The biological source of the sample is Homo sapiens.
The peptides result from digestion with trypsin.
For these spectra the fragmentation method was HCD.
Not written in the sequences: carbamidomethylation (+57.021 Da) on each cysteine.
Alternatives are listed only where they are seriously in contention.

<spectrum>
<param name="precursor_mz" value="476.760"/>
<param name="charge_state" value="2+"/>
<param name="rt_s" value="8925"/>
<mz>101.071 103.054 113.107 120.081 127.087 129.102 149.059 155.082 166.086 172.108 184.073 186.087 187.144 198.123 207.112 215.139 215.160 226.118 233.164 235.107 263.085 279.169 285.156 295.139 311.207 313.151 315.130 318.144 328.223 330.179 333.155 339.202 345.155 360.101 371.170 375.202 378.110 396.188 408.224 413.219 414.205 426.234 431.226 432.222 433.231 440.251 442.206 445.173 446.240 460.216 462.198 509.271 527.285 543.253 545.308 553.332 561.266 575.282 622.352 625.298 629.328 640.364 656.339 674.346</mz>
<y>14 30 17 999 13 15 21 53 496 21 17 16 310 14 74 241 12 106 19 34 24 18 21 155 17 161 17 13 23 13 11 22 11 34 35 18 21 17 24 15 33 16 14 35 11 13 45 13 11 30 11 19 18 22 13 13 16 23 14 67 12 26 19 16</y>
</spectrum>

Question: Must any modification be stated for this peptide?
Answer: No reportable modification.

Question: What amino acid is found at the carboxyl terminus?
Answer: F (phenylalanine).

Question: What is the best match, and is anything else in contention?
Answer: IFNAEVLF
Assignment confidence: 95%

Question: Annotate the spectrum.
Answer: 166.086 y1+, 279.169 y2+, 375.202 b3+, 446.240 b4+, 575.282 b5+, 674.346 b6+, 656.339 b6-H2O+, 233.164 a2+, 186.087 int(NA), 315.130 int(NAE), 333.155 int(FNA), 462.198 int(FNAE), 120.081 immonium F

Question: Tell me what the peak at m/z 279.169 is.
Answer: The ion at m/z 279.169 is y2+, corresponding to the last 2 residues (LF), charge 1+.

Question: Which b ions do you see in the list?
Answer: b3, b4, b5 and b6.